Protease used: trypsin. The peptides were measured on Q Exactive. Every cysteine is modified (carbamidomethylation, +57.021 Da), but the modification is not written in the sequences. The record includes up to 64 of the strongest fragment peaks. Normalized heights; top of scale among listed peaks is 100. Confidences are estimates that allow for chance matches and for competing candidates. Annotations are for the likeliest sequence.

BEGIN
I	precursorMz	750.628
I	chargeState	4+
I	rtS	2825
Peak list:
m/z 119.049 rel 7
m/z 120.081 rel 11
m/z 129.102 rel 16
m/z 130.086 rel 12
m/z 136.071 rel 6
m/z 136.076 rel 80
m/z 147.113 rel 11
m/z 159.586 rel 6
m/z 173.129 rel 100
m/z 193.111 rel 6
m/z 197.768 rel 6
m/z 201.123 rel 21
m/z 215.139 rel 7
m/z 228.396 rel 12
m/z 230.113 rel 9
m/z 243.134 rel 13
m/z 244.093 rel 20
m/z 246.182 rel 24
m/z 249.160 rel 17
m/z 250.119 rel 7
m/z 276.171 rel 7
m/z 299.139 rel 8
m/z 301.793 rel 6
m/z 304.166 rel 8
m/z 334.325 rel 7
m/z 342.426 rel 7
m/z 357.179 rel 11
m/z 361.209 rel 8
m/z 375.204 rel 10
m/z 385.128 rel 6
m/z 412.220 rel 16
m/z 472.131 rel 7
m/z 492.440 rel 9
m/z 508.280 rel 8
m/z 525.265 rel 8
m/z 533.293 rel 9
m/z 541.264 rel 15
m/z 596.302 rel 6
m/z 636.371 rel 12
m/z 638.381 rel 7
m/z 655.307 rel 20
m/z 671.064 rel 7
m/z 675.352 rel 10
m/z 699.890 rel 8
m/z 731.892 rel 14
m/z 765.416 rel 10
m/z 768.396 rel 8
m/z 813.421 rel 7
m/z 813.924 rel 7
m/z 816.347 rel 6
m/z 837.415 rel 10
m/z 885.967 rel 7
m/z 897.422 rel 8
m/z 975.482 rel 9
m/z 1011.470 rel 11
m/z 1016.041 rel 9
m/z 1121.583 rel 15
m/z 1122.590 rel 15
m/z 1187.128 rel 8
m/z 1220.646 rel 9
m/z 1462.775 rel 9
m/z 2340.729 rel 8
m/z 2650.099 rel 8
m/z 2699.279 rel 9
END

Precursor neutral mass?
With 1.00728 as the proton mass, (m/z − 1.00728) × 4 = 2998.483 Da.

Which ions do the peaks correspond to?
immonium F (120.081), y1-H2O (129.102), y1-NH3 (130.086), immonium Y (136.076), y1 (147.113), a2 (173.129), b2 (201.123), internal-LE-CO (215.139), internal-LE (243.134), internal-NE (244.093), y2 (246.182), internal-KF (276.171), internal-ENL (357.179), y3 (361.209), internal-PTVN (412.220), y4 (508.280), internal-PTVNE (541.264), y5 (636.371), internal-PTVNEN (655.307), y11++ (675.352), y12++ (731.892), y6 (765.416), y13++ (813.421), y13++ 13C (813.924), b8-H2O (837.415), y9 (1121.583), y9 13C (1122.590), y10 (1220.646), y12 (1462.775)

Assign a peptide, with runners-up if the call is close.
SIPTVNENLENYYLEVNELEKFDVK
Probability: 0.99

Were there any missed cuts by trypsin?
Yes, 1; the enzyme did not cut after K21.

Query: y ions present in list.
y1, y2, y3, y4, y5, y6, y9, y10, y11, y12 and y13.